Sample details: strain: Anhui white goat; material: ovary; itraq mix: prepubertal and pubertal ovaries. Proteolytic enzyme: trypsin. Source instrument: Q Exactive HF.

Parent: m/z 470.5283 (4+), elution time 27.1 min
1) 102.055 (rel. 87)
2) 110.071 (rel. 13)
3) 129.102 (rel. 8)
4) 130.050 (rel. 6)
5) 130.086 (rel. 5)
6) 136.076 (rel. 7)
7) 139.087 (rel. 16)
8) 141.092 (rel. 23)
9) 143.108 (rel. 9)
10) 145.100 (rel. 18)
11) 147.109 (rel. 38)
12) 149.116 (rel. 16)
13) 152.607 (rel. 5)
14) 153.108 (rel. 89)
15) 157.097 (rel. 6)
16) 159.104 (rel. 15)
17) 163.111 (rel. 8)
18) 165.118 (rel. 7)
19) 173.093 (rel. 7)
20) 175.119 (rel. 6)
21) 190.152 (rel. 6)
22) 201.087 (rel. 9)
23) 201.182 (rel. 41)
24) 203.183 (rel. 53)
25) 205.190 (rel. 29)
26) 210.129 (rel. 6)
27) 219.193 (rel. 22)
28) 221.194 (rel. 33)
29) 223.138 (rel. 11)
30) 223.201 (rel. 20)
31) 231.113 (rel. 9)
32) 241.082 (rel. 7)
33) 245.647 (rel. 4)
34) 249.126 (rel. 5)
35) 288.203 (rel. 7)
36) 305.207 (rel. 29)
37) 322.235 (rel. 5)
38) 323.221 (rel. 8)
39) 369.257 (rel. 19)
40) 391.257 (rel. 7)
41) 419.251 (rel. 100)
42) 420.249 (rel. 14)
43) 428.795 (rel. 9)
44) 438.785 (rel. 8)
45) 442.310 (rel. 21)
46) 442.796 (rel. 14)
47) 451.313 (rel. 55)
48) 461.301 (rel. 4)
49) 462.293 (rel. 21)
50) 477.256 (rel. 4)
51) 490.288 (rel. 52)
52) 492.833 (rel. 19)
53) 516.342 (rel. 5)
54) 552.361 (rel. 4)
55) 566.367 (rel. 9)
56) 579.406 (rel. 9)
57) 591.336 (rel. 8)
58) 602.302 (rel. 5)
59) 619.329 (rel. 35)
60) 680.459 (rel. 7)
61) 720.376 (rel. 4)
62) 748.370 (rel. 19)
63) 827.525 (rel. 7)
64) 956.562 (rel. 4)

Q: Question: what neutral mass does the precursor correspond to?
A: The expression (m/z − 1.00728) × 4 evaluates to 1878.084 Da.

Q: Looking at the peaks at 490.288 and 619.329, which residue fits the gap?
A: For a gap of 129.041, the match is glutamate (E), with residue mass 129.043.

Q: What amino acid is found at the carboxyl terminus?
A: Lysine (K).

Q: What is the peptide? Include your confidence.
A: (itraq8)-NAEEFTK(itraq8)K(itraq8)
Assignment confidence: confident, 99%

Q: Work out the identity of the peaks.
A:
102.055 immonium E
391.257 a(1)
419.251 b(1)
442.310 y(2)^2
451.313 y(1)
462.293 a(2)
490.288 b(2)
492.833 y(3)^2
566.367 y(4)^2
591.336 a(3)
602.302 b(3)-17
619.329 b(3)
720.376 a(4)
748.370 b(4)

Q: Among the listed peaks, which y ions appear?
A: y1, y2, y3 and y4.

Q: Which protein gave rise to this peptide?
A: E2 ubiquitin-conjugating enzyme (UBE2L3, A0A452DLH9), residues 131 to 138 (not unique: other genes encoding it, 1).

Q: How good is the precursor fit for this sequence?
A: Calc. m/z 470.5317, error -7.3 ppm.